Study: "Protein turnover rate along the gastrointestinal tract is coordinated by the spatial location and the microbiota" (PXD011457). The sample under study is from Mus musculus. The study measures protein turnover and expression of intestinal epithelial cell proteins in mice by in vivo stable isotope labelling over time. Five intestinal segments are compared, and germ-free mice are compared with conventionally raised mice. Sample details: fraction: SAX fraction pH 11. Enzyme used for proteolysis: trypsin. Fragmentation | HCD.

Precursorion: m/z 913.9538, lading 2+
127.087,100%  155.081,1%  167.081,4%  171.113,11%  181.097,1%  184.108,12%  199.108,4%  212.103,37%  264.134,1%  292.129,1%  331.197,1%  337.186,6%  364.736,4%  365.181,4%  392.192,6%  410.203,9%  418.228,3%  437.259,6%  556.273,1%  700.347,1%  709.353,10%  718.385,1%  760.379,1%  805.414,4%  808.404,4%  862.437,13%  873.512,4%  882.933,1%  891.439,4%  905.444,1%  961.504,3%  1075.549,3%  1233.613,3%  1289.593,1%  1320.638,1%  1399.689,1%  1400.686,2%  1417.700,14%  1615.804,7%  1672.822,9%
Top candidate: [+57.0215]-PGPTPSGTNVGSSGRSPSK (85%)
Chemical formula: C74H123N25O29
Calculated monoisotopic mass: 1825.8919 Da
Intensity explained: 87%
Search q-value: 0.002
Organism: Mus musculus
Measured neutral mass: 1825.893 Da
Order taken from the database: P3-T4, G7-T8, S13-R15, P17-K19
Explained peaks: 127.087 -> a1 | 212.103 -> b2 | 1417.700 -> y15 | 862.437 -> y9 | 184.108 -> a2 | 171.113 -> int(PT-CO) | 709.353 -> y15++ | 410.203 -> b4 | 1672.822 -> y18 | 1615.804 -> y17 | 392.192 -> b4-H2O | 808.404 -> y17++ | 199.108 -> int(PT) | 805.414 -> y8 | 1233.613 -> y13 | 961.504 -> y10 | 1075.549 -> y11 | 418.228 -> y4 | 1400.686 -> y15-NH3 | 331.197 -> y3 | 700.347 -> y15-H2O++ | 718.385 -> y7 | 181.097 -> int(PT-H2O) | 1399.689 -> y15-H2O | 155.081 -> b1 | 1320.638 -> y14 | 905.444 -> precursor-NH3++ | 556.273 -> int(PSGTNV)